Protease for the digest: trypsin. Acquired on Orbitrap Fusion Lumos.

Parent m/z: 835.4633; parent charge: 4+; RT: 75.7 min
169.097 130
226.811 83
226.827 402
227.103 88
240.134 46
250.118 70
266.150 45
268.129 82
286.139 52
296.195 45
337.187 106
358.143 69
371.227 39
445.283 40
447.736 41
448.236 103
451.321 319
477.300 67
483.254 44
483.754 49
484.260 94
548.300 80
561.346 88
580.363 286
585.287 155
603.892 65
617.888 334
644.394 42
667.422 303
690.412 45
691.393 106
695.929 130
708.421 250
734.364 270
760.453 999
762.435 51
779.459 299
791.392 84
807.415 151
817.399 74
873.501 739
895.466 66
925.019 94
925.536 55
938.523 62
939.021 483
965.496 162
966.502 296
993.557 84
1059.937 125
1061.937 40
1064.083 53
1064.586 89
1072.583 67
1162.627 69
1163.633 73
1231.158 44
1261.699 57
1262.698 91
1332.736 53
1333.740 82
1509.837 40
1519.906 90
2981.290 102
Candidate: (+304.21)-SEK(+304.21)PAIVGEPEMPSTIADVAQEK(+304.21), 99%
Modifications: a TMTpro tag on the N-terminus, a TMTpro tag on K3 and a TMTpro tag on K23; Molecular formula: C128[13C]21H247N29[15N]6O47S; Monoisotopic mass: 3337.8261 Da; Share of listed intensity explained: 62%; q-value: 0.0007; Residues whose order the peaks leave open: S1-K3, P4-A5, P10-E11, P13-I16
Assigned peaks: 169.10 internal PA | 227.10 internal EP | 268.13 internal VGE-H2O | 286.14 internal VGE | 358.14 internal PEM | 451.32 y(1) | 477.30 b(3)++ | 561.35 b(5)++ | 580.36 y(2) | 585.29 internal PSTIAD | 617.89 b(6)++ | 667.42 b(7)++ | 690.41 y(3)-H2O | 691.39 y(3)-NH3 | 695.93 b(8)++ | 708.42 y(3) | 760.45 b(9)++ | 762.44 y(4)-NH3 | 779.46 y(4) | 873.50 b(11)++ | 939.02 b(12)++ | 993.56 y(6) | 1064.59 y(7) | 1072.58 b(15)-H2O++ | 1231.16 b(18)++ | 1261.70 y(9)-NH3 | 1519.91 b(9)